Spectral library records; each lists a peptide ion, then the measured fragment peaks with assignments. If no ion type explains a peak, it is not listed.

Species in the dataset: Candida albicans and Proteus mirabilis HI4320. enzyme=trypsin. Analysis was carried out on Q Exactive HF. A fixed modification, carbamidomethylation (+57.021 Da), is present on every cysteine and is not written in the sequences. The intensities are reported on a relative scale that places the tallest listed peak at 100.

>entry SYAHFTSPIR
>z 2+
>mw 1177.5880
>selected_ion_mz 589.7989
Peak m/z	I	Annotation
120.081	100	F immonium
136.075	47	Y immonium
158.092	12	y1-NH3
175.119	57	y1
181.109	19	int AH-CO
209.104	31	int AH
223.107	58	a2
251.102	26	b2
288.204	10	y2
368.229	14	y3-NH3
372.164	15	int YAH
472.290	10	y4
573.337	40	y5
720.400	69	y6
857.464	15	y7
928.487	13	y8
//
Posterior probability: 99%